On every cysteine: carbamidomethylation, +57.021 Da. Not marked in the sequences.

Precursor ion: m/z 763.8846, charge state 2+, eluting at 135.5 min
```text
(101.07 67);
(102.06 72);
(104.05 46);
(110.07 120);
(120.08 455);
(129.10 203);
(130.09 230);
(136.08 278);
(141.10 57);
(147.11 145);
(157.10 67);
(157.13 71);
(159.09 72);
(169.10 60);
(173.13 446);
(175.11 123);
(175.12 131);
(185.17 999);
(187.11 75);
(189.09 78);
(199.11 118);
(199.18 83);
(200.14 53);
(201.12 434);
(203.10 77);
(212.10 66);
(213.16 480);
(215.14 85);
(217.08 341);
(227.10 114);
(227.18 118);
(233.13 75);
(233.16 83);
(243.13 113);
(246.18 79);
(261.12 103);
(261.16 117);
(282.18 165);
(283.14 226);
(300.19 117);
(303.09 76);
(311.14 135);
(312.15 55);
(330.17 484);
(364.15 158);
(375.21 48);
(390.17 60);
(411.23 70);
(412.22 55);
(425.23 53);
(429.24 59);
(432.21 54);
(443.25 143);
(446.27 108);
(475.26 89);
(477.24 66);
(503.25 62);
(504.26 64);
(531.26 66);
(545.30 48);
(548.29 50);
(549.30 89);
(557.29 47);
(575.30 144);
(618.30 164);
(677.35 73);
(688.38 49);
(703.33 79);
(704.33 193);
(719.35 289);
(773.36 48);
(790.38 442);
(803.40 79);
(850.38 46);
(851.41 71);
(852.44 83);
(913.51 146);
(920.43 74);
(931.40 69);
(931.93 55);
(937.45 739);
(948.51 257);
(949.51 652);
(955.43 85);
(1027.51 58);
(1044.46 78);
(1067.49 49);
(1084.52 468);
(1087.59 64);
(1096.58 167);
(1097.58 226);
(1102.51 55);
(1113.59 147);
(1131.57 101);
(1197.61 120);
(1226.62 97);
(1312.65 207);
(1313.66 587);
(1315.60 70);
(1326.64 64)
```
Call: SLELFFATSQNNR, 0.99
Mods: none; Theoretical neutral mass: 1525.7525 Da; Bond coverage: 9 of 12; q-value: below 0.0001; Taxon: Homo sapiens
Interpreted peaks:
mz,ion
101.07,imm(Q)
102.06,imm(E)
120.08,imm(F)
173.13,a2
175.12,y1
201.12,b2
330.17,b3
443.25,b4
531.26,y4
618.30,y5
719.35,y6
773.36,y7-NH3
790.38,y7
920.43,y8-NH3
937.45,y8
1067.49,y9-NH3
1084.52,y9
1197.61,y10
1326.64,y11
Likely interfering peptide: LVSEFPYIEAEVK (2+, m/z 762.41): y1 147.11, b2 213.16, y2 246.18, b3 300.19, b4 429.24, y5 575.30, y8 948.51, b8 949.51

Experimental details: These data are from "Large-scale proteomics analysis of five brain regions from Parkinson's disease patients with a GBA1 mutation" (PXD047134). Organism of origin: Homo sapiens. The sample: material: brain tissue; clinical group: idiopathic Parkinson's disease. The enzyme used for digestion was trypsin. Note that the data were acquired on Q Exactive HF with HCD fragmentation.